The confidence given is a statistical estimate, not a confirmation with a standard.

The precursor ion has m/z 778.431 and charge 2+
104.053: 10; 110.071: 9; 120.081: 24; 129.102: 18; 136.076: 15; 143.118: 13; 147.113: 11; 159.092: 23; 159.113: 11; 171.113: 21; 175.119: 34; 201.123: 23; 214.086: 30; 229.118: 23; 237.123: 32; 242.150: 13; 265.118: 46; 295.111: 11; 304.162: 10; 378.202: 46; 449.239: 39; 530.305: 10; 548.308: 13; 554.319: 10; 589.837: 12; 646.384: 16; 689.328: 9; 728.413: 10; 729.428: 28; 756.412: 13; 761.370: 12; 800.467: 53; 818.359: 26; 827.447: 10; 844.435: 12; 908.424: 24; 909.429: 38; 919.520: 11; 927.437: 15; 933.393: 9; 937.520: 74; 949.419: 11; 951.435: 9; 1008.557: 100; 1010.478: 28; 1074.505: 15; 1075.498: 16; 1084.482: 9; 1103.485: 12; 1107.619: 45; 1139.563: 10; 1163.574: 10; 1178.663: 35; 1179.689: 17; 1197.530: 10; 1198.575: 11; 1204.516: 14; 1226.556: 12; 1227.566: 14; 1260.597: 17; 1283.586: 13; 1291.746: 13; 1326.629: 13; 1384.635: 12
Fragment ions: {"175.119": "y1+", "304.162": "y2+", "729.428": "y6+", "800.467": "y7+", "937.520": "y8+", "1008.557": "y9+", "1107.619": "y10+", "554.319": "y10++", "1178.663": "y11+", "589.837": "y11++", "1291.746": "y12+", "646.384": "y12++", "265.118": "b2+", "378.202": "b3+", "449.239": "b4+", "548.308": "b5+", "756.412": "b7+", "827.447": "b8+", "919.520": "y8-H2O+", "530.305": "b5-H2O+", "237.123": "a2+", "728.413": "a7+", "143.118": "int AV-CO", "171.113": "int AV", "242.150": "int QL", "110.071": "immonium H", "136.076": "immonium Y"}
Possible sequences:
- TYLAVAHAAQLLER | 99%
Modifications: none
Monoisotopic mass: 1554.8518 Da
Backbone bonds with an ion: 9 of 13
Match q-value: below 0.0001

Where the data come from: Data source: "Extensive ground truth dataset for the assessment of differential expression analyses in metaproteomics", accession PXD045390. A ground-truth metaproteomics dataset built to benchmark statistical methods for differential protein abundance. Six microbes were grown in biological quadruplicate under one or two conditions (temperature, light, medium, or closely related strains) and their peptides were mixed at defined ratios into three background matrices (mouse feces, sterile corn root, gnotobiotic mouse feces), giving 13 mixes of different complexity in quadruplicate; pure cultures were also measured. Proteolysis: trypsin. Acquisition details: instrument Orbitrap Exploris 480, fragmentation HCD.